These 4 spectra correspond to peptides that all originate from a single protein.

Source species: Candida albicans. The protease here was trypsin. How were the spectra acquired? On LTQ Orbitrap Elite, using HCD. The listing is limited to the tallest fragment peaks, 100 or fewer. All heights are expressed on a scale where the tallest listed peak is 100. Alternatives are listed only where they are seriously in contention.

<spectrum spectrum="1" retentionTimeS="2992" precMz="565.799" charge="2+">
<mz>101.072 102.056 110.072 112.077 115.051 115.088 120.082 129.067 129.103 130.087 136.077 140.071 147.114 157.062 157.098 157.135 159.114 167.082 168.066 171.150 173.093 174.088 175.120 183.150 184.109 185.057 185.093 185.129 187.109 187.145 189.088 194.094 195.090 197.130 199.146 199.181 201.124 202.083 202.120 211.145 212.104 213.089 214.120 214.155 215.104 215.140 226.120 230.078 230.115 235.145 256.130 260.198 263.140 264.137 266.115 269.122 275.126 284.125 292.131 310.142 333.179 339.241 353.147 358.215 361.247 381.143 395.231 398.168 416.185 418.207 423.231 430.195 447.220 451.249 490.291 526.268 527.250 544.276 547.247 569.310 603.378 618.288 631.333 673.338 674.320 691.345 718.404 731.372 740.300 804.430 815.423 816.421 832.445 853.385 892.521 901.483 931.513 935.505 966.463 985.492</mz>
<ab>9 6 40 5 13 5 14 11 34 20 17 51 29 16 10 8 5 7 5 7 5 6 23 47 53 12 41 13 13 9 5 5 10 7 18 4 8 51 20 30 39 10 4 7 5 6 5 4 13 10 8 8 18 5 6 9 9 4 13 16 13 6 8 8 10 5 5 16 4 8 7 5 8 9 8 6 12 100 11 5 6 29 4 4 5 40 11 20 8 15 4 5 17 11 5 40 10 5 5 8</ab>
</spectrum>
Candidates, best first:
- QTPLFPNGEK (confidence 0.99)
Annotated peaks: y5 544.276; y8 901.483; y6 691.345; b2-H2O 212.104; y1-H2O 129.103; y1 147.114; a2 202.120; y1-NH3 130.087; b3-NH3 310.142; int PNGE 398.168; y7 804.430; Imm-F 120.082; b2 230.115; y3 333.179; y5-NH3 527.250; b2-NH3 213.089; a1 101.072; y8++ 451.249; y4 447.220; int PLF 358.215; y5-H2O 526.268; Imm-E 102.056; b5-H2O 569.310; y4-NH3 430.195; y6-NH3 674.320; y6-H2O 673.338

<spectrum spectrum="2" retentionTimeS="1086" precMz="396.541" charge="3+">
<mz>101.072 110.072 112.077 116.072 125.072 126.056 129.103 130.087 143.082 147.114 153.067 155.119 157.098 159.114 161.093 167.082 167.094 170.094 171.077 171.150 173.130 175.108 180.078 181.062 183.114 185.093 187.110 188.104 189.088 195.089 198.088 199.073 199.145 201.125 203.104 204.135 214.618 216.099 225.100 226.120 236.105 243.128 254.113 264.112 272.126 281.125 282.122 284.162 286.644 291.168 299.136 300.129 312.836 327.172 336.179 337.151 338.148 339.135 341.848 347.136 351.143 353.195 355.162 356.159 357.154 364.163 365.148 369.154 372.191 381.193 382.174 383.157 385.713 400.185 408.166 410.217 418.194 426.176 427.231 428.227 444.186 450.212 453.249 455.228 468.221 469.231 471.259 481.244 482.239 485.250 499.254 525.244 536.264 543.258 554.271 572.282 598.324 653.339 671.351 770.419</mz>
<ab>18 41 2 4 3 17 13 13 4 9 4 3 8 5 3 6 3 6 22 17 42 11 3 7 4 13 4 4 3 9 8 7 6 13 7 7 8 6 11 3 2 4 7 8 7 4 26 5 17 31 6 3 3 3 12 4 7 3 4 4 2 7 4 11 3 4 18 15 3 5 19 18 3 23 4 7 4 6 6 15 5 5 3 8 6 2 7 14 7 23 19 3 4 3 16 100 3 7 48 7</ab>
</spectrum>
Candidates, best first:
- QSTTVVSGHSGK (confidence 0.99)
Annotated peaks: y6 572.282; y7 671.351; int TV-CO 173.130; Imm-H 110.072; y3 291.168; int SGH 282.122; b4-H2O 400.185; y5 485.250; int ST-H2O 171.077; b5-H2O 499.254; a1 101.072; int VV-CO 171.150; y6++ 286.644; y6-H2O 554.271; y4 428.227; int SGHS 369.154; int TT-H2O 185.093; y1-NH3 130.087; y1-H2O 129.103; int TV 201.125; y7++ 336.179; int TT-CO 175.108; int HS 225.100; int GH 195.089; y1 147.114; b2-H2O 198.088; y4++ 214.618; int SGH-H2O 264.112; b2-NH3 199.073; y4-H2O 410.217; int TT 203.104; y7-H2O 653.339; y8 770.419; y2 204.135; y5-NH3 468.221; b2 216.099; y9-H2O++ 427.231; b3-H2O 299.136; int VV 199.145; int VSGH 381.193; y2-NH3 187.110; a2 188.104; y5++ 243.128; b4 418.194; int TV-H2O 183.114; int GH-CO 167.094; b6-H2O 598.324; int ST-CO 161.093; y8++ 385.713; y7-H2O++ 327.172; int ST 189.088

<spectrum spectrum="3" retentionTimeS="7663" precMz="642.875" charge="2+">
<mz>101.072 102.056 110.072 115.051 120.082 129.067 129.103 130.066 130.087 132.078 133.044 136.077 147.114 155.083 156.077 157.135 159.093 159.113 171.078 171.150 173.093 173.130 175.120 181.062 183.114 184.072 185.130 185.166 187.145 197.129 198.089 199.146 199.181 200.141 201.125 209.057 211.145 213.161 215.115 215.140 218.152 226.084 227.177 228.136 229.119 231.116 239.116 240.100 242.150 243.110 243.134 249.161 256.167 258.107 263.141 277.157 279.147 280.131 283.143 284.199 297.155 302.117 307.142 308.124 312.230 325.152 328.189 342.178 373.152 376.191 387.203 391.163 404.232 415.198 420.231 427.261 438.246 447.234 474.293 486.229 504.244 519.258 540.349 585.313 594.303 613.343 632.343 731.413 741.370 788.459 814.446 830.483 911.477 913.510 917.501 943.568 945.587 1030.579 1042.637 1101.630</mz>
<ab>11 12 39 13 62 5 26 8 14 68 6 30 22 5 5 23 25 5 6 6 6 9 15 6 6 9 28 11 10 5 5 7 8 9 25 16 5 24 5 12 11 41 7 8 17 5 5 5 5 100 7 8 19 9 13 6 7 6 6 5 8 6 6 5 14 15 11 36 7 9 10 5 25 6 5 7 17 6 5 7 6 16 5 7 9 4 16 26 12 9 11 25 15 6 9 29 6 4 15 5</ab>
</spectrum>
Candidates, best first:
- NQVLVVLDWAK (confidence 0.99)
Annotated peaks: b2 243.110; b2-NH3 226.084; b3 342.178; y8 943.568; y1-H2O 129.103; y6 731.413; y2-NH3 201.125; y7 830.483; Imm-W 159.093; y3 404.232; y1 147.114; y5 632.343; y4 519.258; y9 1042.637; b3-NH3 325.152; y1-NH3 130.087; int VLV 312.230; int VLD 328.189; Imm-Q 101.072; y2 218.152; y3-NH3 387.203; y2-H2O 200.141; int DWA 373.152; int VVLD 427.261; int LDW 415.198; a2 215.115
Probable second peptide in the scan: IAALESAGVVVEK (2+, m/z 643.38): b2 185.130; b3 256.167; y4 474.293; y8 788.459; y9 917.501; y10 1030.579; y11 1101.630

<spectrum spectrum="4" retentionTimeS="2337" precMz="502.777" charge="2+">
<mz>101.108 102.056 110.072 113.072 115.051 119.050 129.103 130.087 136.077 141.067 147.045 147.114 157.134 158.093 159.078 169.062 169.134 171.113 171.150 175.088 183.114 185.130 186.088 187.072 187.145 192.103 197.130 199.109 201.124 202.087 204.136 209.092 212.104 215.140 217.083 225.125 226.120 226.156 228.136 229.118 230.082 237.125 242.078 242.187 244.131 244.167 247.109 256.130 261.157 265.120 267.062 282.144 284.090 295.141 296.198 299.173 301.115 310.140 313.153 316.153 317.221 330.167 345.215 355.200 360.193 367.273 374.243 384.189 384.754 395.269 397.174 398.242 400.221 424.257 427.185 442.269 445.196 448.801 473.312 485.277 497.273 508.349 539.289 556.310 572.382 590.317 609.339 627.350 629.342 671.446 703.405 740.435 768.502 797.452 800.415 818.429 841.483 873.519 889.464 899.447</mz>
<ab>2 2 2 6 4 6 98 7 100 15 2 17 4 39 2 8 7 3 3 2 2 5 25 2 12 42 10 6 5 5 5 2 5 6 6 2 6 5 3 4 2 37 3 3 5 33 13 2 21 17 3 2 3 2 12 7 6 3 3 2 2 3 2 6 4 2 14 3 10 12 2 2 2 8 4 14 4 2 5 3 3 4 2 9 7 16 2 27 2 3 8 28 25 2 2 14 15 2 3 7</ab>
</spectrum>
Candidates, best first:
- YTIANPTPK (confidence 0.99)
Annotated peaks: Imm-Y 136.077; y1-H2O 129.103; a2 237.125; y2 244.167; y7 740.435; y6 627.350; b2 265.120; y1 147.114; y8 841.483; y4 442.269; b2-H2O 247.109; y5 556.310; y4-H2O 424.257; int IAN 299.173; y1-NH3 130.087; y2-H2O 226.156; b3-H2O 360.193; int NPT 313.153; int ANPT 384.189; y5-NH3 539.289; y6-H2O 609.339; y3 345.215; Imm-K 101.108; int TIAN 400.221; int NPT-H2O 295.141
Probable second peptide in the scan: NADLSELNK (2+, m/z 502.26): b2 186.088; y2 261.157; b3 301.115; y3 374.243; y5 590.317; y6 703.405; y7 818.429; y8 889.464

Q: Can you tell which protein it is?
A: NADH:ubiquinone reductase (non-electrogenic) (NDE1, Q5AEC9).

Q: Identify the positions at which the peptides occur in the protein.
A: QTPLFPNGEK (89-98), QSTTVVSGHSGK (189-200), YTIANPTPK (473-481), NQVLVVLDWAK (553-563).

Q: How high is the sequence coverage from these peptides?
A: Coverage 7% (42/574 residues).